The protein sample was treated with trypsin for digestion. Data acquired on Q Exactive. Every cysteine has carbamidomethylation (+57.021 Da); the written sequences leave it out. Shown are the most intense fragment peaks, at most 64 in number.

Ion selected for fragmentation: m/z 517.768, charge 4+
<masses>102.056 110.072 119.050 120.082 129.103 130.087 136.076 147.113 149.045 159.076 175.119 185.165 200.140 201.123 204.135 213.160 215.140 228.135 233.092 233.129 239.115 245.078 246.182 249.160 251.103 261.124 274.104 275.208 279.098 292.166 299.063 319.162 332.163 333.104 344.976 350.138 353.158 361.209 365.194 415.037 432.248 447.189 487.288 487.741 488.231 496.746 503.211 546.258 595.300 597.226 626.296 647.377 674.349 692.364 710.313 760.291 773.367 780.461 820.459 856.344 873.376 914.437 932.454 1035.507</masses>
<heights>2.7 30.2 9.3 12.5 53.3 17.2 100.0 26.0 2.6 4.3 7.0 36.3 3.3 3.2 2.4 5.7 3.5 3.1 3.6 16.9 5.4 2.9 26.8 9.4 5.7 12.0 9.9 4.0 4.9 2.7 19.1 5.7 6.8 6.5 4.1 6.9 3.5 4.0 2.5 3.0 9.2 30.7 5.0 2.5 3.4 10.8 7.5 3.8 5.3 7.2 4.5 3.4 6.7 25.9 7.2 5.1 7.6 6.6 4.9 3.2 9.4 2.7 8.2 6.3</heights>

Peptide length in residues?
17 residues in total.

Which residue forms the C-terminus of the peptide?
Lysine, written K.

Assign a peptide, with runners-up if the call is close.
VLYDETHNLYKPYADVK
Reliability: confident

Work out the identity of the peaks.
147.11 (y1); 246.18 (y2); 361.21 (y3); 432.25 (y4); 692.36 (y6); 820.46 (y7); 213.16 (b2); 129.10 (y1-H2O); 130.09 (y1-NH3); 185.17 (a2); 200.14 (internal-NL-CO); 228.14 (internal-NL); 233.13 (internal-PY-CO); 239.12 (internal-TH); 245.08 (internal-DE); 251.10 (internal-YD-CO); 261.12 (internal-PY); 279.10 (internal-YD); 292.17 (internal-YK); 332.16 (internal-PYA); 350.14 (internal-YAD); 353.16 (internal-THN); 365.19 (internal-HNL); 447.19 (internal-PYAD); 546.26 (internal-PYADV); 102.06 (imm. E); 110.07 (imm. H); 136.08 (imm. Y)

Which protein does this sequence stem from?
Extracellular solute-binding protein (HMPREF9195_01129, A0AA87NQK7, Treponema medium), residues 470 to 486.

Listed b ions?
b2.